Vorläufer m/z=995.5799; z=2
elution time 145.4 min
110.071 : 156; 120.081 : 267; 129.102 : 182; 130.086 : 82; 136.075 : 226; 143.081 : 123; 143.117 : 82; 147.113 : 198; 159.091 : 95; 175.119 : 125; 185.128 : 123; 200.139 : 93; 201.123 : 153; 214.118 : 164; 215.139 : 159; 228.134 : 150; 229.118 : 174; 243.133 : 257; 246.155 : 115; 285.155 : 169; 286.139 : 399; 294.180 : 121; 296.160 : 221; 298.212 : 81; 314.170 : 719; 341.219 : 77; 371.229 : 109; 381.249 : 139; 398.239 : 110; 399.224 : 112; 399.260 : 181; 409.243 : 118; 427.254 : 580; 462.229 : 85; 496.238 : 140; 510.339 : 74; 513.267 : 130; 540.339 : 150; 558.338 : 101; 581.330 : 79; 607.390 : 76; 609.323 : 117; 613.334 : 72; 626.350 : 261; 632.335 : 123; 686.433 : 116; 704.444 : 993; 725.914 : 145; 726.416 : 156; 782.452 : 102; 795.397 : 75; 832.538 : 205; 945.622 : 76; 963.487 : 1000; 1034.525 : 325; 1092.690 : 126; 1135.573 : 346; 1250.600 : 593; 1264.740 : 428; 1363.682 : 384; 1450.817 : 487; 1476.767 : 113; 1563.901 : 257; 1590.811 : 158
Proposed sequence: EIAIIWGDFIKPPHLIK
Confidence: 99%
PTMs: none | Elemental formula: C98H152N22O22 | Monoisotopic mass: 1989.1452 Da | Termini: one end was not made by the enzyme
Fragment ions: 110.071 is immonium H; 120.081 is immonium F; 129.102 is y1-H2O; 130.086 is y1-NH3; 147.113 is y1; 159.091 is immonium W; 185.128 is int IA; 215.139 is a2; 243.133 is b2; 296.160 is b3-H2O; 298.212 is int IAI; 314.170 is b3; 399.260 is a4; 409.243 is b4-H2O; 427.254 is b4; 510.339 is y4; 540.339 is b5; 558.338 is int PPHLI; 607.390 is y5; 704.444 is y6; 725.914 is y12²⁺; 726.416 is b6; 782.452 is y13²⁺; 832.538 is y7; 945.622 is y8; 1092.690 is y9; 1264.740 is y11; 1450.817 is y12; 1563.901 is y13

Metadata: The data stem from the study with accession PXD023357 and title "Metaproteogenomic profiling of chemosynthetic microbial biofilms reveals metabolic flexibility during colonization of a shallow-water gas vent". Recorded for this sample: organism: microbial mat metagenome (Epsilon- and Gammaproteobacteria); material: filamentous microbial biofilm; setting: shallow-water marine gas vent, about 3 m depth; extract: total protein, Laemmli buffer and urea, in-gel trypsin digest; method: label-free nanoLC-MS/MS, C18, Q Exactive HF, data-dependent acquisition. Proteolysis: trypsin.